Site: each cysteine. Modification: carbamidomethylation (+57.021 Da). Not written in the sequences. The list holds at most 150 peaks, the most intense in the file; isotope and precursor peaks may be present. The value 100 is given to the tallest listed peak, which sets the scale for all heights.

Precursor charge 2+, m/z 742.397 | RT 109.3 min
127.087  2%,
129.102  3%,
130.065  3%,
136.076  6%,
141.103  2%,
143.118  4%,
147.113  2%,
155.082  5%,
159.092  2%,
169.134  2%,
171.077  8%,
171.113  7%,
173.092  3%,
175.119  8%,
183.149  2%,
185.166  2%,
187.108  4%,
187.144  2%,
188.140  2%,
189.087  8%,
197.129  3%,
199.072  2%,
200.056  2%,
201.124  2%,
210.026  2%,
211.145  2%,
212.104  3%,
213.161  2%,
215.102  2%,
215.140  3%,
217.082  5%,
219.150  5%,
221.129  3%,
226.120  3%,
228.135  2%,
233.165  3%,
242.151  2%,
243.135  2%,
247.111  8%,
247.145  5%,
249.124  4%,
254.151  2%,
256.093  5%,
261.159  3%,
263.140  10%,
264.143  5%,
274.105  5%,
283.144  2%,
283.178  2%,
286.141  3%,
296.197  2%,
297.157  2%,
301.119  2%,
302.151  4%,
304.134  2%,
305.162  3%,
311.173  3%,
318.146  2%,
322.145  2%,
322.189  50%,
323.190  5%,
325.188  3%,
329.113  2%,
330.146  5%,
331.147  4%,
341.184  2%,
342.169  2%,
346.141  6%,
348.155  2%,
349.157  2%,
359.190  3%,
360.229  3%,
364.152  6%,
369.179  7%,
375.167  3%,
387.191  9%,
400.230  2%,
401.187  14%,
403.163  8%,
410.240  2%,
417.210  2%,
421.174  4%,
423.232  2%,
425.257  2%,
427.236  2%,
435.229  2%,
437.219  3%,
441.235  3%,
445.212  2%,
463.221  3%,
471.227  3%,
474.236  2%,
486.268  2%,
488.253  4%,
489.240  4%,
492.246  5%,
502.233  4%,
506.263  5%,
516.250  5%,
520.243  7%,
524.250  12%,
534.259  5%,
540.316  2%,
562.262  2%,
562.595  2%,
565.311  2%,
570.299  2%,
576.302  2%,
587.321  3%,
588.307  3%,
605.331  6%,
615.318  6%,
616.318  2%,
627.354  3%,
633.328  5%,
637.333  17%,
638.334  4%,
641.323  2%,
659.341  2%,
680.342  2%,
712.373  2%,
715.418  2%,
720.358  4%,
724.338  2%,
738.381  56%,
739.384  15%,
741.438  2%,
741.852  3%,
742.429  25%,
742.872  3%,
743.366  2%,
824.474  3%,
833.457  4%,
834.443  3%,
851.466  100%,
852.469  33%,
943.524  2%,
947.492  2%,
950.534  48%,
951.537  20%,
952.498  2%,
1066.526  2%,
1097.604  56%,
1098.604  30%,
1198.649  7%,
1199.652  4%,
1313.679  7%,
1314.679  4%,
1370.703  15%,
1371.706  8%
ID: LGDTFVLTLSDFR 99%
Elemental formula: C68H106N16O21
Calculated mass: 1482.7718 Da
Bond coverage: 12 of 12
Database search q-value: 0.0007
Protein match: T-cell surface glycoprotein CD8 alpha chain (CD8A, P01732)
Location: 94-106
Protein's organism: Homo sapiens
Precursor neutral mass: 1482.779 Da
Annotation: a2+ 143.12; b2+ 171.11; y1+ 175.12; internal VL-CO 185.17; internal LT-CO 187.14; internal DT-CO 189.09; internal LT-H2O 197.13; internal DT-H2O 199.07; internal LS 201.12; internal VL 213.16; internal LT 215.14; internal DT 217.08; internal FV-CO 219.15; internal TF-CO 221.13; internal FV 247.15; internal TF 249.12; internal GDT-H2O 256.09; internal GDT 274.11; b3+ 286.14; y2-NH3+ 305.16; y2+ 322.19; y2+ 13C 323.19; internal DTF-H2O 346.14; internal FVL 360.23; internal DTF 364.15; b4-H2O+ 369.18; b4+ 387.19; internal GDTF 421.17; y3+ 437.22; internal DTFV 463.22; a5+ 506.26; b5-H2O+ 516.25; y4+ 524.25; b5+ 534.26; a6+ 605.33; b6-H2O+ 615.32; b6-H2O+ 13C 616.32; b6+ 633.33; y5+ 637.33; y5+ 13C 638.33; y6+ 738.38; y6+ 13C 739.38; y7-H2O+ 833.46; y7-NH3+ 834.44; y7+ 851.47; y7+ 13C 852.47; y8+ 950.53; y8+ 13C 951.54; y9+ 1097.60; y9+ 13C 1098.60; y10+ 1198.65; y10+ 13C 1199.65; y11+ 1313.68; y11+ 13C 1314.68; y12+ 1370.70; y12+ 13C 1371.71

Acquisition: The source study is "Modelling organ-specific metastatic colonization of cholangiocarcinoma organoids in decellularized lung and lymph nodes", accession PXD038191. Sample from Homo sapiens. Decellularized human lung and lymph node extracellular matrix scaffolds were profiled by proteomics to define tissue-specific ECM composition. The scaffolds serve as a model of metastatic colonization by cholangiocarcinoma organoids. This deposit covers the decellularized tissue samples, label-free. Experimental condition: material: decellularized lung tissue. The peptides come from proteins digested with trypsin. Fragmentation: HCD; instrument: Orbitrap Fusion Lumos.